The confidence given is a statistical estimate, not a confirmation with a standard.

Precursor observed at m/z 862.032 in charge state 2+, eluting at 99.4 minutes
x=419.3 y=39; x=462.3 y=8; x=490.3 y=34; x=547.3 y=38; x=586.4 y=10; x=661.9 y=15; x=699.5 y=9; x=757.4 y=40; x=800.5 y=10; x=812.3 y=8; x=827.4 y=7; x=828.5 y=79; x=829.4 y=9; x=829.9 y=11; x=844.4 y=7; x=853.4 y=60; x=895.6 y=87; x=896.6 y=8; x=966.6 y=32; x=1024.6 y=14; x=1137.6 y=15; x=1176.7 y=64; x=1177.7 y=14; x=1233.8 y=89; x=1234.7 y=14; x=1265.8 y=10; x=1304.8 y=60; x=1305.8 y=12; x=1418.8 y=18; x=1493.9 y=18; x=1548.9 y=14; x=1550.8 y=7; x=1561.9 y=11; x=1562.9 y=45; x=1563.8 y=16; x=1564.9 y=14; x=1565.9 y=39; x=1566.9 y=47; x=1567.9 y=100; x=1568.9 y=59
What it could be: {"(tmtpro)-NAGPLAPVIQGLLR": "99%"}
Formula: C72[13C]7H136N20[15N]2O20 | Cleavages seen: 9 of 13 | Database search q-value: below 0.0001 | Protein: non-specific serine/threonine protein kinase (KY5_1593, A0A291Q4G6) | Location: 241-254 | Species: Streptomyces formicae | Stretches of unproven order: P4-L5, P7-V8, G11-L13
Peak labels:
mz,ion
586.4,y5
699.5,y6
895.6,y8
966.6,y9
1176.7,y11
1233.8,y12
1304.8,y13
419.3,b1
490.3,b2
547.3,b3
757.4,b5
828.5,b6
1024.6,b8
1137.6,b9
1265.8,b10
1548.9,b13
1418.8,b12-NH3
462.3,a2
800.5,a6
853.4,prec-H2O^2+
829.4,b6 isotope
896.6,y8 isotope
1177.7,y11 isotope
1234.7,y12 isotope
1305.8,y13 isotope

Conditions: Taxon: Streptomyces formicae. Experimental condition: material: whole-cell biomass; medium: SFM agar; time: 5 days growth. Enzyme used for proteolysis: trypsin. Fragmentation was carried out by CID, with Orbitrap Eclipse as the instrument. Fragment masses are of low resolution, good to about 0.5 m/z.